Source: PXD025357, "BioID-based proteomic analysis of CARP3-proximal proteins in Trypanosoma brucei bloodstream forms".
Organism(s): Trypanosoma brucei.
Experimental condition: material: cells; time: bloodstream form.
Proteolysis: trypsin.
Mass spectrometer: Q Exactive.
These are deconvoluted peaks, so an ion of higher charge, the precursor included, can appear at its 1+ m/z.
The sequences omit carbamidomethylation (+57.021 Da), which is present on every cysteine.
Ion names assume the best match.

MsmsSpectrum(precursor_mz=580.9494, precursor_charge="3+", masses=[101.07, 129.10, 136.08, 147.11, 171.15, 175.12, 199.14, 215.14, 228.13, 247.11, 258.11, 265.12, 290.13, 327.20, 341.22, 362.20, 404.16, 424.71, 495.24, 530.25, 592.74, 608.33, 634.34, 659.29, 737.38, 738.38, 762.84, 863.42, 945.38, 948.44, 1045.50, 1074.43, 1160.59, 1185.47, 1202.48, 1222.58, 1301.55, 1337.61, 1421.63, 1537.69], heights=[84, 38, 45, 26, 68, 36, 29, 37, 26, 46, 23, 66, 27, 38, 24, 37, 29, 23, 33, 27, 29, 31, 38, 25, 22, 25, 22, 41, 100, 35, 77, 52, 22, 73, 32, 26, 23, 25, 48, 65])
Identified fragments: y1 at 175.12, y4 at 530.25, y5 at 659.29, y9 at 945.38, y10 at 1074.43, y11 at 1202.48, y12 at 1301.55, b2 at 199.14, b3 at 327.20, y11-NH3 at 1185.47, y11-H2O^2 at 592.74, y14-H2O^2 at 762.84, a2 at 171.15, internal VQL at 341.22, Q immonium at 101.07
Top candidate: VVQLVQEGGGDESHMR
How sure: secure, 99%
Alternatives: none in contention
Modified residues: none; Elemental formula: C71H117N23O26S; Monoisotopic mass: 1739.8261 Da; Mass error: +0.2 ppm; Explained intensity: 42%; Cleavages seen: 9 of 15; Protein match: Uncharacterized protein (Tb05.26K5.80, Q57ZX9); Protein's organism: Trypanosoma brucei; Stretches of unproven order: G8-D11, S13-M15